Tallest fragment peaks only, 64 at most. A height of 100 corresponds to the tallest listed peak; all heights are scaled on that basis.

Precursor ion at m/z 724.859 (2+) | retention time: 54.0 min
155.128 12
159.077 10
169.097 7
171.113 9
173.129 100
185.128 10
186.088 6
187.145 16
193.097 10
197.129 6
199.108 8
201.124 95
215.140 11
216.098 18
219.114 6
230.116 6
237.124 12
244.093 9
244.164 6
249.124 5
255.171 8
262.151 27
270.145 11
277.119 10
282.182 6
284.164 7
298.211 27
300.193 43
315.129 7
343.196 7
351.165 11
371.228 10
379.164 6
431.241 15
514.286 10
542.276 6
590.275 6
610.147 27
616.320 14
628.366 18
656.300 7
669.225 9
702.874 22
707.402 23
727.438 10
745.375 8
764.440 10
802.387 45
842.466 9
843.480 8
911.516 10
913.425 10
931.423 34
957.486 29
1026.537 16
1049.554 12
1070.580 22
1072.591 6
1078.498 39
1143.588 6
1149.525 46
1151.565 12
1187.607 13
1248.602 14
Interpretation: SLVAFEGEGQFEK[Label:13C(6)15N(2)], 99%
Modified residues: a heavy SILAC label on K13
Theoretical neutral mass: 1447.7075 Da
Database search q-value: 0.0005
Fragment matches:
155.128 12 y1
159.077 10 ?
169.097 7 ?
171.113 9 VA internal
173.129 100 a2
185.128 10 ?
186.088 6 GQ internal
187.145 16 ?
193.097 10 ?
197.129 6 ?
199.108 8 ?
201.124 95 b2
215.140 11 ?
216.098 18 ?
219.114 6 AF internal
230.116 6 ?
237.124 12 ?
244.093 9 GEG internal
244.164 6 ?
249.124 5 FE-CO internal
255.171 8 ?
262.151 27 ?
270.145 11 ?
277.119 10 FE internal
282.182 6 b3-H2O
284.164 7 y2
298.211 27 ?
300.193 43 b3
315.129 7 EGQ internal
343.196 7 ?
351.165 11 ?
371.228 10 b4
379.164 6 ?
431.241 15 y3
514.286 10 ?
542.276 6 y4-NH3
590.275 6 ?
610.147 27 ?
616.320 14 y5
628.366 18 ?
656.300 7 ?
669.225 9 ?
702.874 22 ?
707.402 23 ?
727.438 10 ?
745.375 8 y6
764.440 10 ?
802.387 45 y7
842.466 9 ?
843.480 8 ?
911.516 10 ?
913.425 10 y8-H2O
931.423 34 y8
957.486 29 ?
1026.537 16 ?
1049.554 12 ?
1070.580 22 ?
1072.591 6 ?
1078.498 39 y9
1143.588 6 ?
1149.525 46 y10
1151.565 12 ?
1187.607 13 ?
1248.602 14 y11

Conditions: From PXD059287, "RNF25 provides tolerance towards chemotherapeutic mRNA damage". Sample origin: Homo sapiens. Recorded for this sample: strain: HAP1; material: cells; dose: 5 µM; time: 4 hours; extract: diGly (ubiquitin remnant) peptide enrichment. Proteins were subjected to digestion with trypsin. Note that the data were acquired on Q Exactive Plus with HCD fragmentation.